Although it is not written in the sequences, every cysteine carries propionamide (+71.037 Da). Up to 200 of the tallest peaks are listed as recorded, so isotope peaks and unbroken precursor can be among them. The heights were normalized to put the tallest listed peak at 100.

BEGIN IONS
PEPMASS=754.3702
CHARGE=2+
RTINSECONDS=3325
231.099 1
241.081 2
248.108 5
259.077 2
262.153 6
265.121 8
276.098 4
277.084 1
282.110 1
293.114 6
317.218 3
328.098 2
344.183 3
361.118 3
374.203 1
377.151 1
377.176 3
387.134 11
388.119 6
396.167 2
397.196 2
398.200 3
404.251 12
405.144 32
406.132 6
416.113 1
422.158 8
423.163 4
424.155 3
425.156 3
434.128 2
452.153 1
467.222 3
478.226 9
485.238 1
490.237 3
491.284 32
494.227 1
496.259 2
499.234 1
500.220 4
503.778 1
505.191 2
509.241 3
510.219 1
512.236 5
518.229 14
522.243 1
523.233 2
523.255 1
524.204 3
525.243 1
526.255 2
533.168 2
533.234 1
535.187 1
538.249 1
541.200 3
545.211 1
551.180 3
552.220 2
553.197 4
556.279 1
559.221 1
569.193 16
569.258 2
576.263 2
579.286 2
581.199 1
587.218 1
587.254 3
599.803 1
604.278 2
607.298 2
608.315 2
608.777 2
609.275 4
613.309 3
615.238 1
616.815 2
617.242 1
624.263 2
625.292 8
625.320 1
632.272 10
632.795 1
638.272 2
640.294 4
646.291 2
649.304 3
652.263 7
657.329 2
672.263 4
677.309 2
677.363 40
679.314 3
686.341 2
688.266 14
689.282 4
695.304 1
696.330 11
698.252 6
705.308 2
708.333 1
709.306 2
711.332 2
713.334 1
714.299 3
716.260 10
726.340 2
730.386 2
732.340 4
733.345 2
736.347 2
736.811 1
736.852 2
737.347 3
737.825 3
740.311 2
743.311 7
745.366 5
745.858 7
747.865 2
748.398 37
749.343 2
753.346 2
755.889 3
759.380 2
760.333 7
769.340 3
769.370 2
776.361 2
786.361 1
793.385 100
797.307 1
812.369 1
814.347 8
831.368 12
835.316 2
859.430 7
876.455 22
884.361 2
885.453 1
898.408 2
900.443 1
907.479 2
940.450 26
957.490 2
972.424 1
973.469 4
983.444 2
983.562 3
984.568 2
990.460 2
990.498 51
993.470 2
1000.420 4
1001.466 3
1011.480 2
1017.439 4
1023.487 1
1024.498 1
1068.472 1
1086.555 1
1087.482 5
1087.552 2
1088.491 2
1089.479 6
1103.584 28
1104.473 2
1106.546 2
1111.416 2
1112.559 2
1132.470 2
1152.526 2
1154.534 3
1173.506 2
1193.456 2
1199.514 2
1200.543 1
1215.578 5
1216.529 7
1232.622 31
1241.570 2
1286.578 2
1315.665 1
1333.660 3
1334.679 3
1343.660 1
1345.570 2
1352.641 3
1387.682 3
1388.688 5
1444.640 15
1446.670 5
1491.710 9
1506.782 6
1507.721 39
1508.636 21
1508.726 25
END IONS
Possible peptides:
1. CTELNQAWSSLGK (almost certain, 99%)
Mods: only the fixed ones
Formula: C64H102N18O22S
Calculated monoisotopic mass: 1506.7137 Da
Precursor mass error: +8.1 ppm
Share of listed intensity explained: 45%
Cleavages seen: 10 of 12
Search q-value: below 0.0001
Organism: Homo sapiens
Measured neutral mass: 1506.726 Da
Identified fragments:
990.498,y(9)
677.363,y(6)
1507.721,p
748.398,y(7)
491.284,y(5)
405.144,b(3)
1232.622,y(11)
1103.584,y(10)
1508.726,p isotope
876.455,y(8)
518.229,b(4)
404.251,y(4)
831.368,b(7)
387.134,b(3)-18
632.272,b(5)
814.347,b(7)-17
859.430,y(8)-17
745.858,p-17(2+)
760.333,b(6)
743.311,b(6)-17
248.108,a(2)
745.366,p-18(2+)
973.469,y(9)-17
276.098,b(2)
500.220,b(4)-18
1017.439,b(8)
1000.420,b(8)-17
344.183,int TEL
1333.660,y(12)
317.218,y(3)
604.278,a(5)
1286.578,b(11)-18
1173.506,b(10)-18
616.815,y(11)(2+)
1087.552,y(10)-17 isotope
1104.473,b(9)
730.386,y(7)-18
615.238,b(5)-17
1086.555,y(10)-17
377.151,a(3)
1315.665,y(12)-18
231.099,int TE
485.238,int ELNQ

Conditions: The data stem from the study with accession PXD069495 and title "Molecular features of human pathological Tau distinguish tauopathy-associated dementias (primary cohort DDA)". The sample was obtained from Homo sapiens. Conditions of this sample: material: cerebral cortex; clinical group: chronic traumatic encephalopathy; extract: sarkosyl-insoluble fraction. The digesting enzyme was trypsin. Note that the instrument was timsTOF Pro.